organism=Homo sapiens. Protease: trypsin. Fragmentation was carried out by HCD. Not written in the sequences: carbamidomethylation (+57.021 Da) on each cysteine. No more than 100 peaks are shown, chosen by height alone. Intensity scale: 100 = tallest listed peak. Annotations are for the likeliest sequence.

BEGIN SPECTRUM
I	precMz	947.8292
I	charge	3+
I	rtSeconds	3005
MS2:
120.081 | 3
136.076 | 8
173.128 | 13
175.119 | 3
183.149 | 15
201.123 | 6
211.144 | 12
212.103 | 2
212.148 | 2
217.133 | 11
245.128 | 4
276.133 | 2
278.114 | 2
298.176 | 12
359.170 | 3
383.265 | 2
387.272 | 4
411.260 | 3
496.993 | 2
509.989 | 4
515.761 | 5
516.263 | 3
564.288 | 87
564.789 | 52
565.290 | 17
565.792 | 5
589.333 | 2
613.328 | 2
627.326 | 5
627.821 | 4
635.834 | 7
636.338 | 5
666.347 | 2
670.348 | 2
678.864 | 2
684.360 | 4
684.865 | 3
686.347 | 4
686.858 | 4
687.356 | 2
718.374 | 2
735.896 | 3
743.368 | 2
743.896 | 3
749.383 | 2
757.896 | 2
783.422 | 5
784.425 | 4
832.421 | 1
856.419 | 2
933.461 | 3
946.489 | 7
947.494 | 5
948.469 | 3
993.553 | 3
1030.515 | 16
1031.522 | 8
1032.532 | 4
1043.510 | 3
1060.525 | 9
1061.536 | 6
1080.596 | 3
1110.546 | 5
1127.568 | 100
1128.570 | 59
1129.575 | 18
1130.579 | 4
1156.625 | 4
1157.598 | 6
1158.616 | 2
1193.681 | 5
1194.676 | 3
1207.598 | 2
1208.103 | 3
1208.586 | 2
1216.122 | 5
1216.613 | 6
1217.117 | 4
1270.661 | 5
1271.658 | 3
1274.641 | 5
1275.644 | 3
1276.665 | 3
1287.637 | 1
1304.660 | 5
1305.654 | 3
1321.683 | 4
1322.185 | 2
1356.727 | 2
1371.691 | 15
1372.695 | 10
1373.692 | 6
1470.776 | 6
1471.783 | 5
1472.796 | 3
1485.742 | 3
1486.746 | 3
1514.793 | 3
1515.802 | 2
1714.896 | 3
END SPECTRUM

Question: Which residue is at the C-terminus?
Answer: The residue is arginine (R).

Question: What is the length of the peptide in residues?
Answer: Its length is 25 residues.

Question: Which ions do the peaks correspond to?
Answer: 120.081 = imm F | 136.076 = imm Y | 173.128 = a2 | 175.119 = y1 | 183.149 = int(LP-CO) | 201.123 = b2 | 211.144 = int(LP) | 212.103 = int(NP) | 212.148 = int(LP) isotope | 217.133 = int(PF-CO) | 245.128 = int(PF) | 278.114 = int(YN) | 298.176 = b3 | 359.170 = int(NPF) | 383.265 = a4 | 387.272 = y3 | 411.260 = b4 | 515.761 = y9++ | 516.263 = y9++ isotope | 564.288 = y10++ | 564.789 = y10++ isotope | 565.290 = y10++ 2nd isotope | 565.792 = y10++ 3rd isotope | 589.333 = y5 | 666.347 = int(PLPN[Deamidated]DK) | 686.347 = y12++ | 718.374 = y6 | 735.896 = b13++ | 743.368 = y13++ | 832.421 = y7 | 933.461 = y8 | 1030.515 = y9 | 1031.522 = y9 isotope | 1032.532 = y9 2nd isotope | 1080.596 = b10 | 1110.546 = y10-NH3 | 1127.568 = y10 | 1128.570 = y10 isotope | 1129.575 = y10 2nd isotope | 1130.579 = y10 3rd isotope | 1193.681 = b11 | 1194.676 = b11 isotope | 1207.598 = y21-NH3++ | 1208.103 = y21-NH3++ isotope | 1216.122 = y21++ | 1216.613 = y21++ isotope | 1217.117 = y21++ 2nd isotope | 1274.641 = y11 | 1275.644 = y11 isotope | 1356.727 = b12 | 1371.691 = y12 | 1372.695 = y12 isotope | 1373.692 = y12 2nd isotope | 1470.776 = b13 | 1471.783 = b13 isotope | 1472.796 = b13 2nd isotope | 1485.742 = y13 | 1486.746 = y13 isotope | 1714.896 = b15

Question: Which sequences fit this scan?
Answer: SLPLPN[Deamidated]DKTLLYNPFPPTNESDVIR
P(correct): 0.99
Other contenders: none in contention

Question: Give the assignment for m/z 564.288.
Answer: That's y10++ at m/z 564.288, in other words the last 10 residues (PPTNESDVIR), charge 2+.

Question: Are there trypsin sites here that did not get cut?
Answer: Missed sites: 1, after K8.

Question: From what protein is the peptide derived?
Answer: U3 small nucleolar RNA-associated protein 4 homolog (UTP4, Q969X6), residues 610 to 634.

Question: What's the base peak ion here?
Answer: The identity of the m/z 1127.568 peak is y10: the last 10 residues (PPTNESDVIR), charge 1+.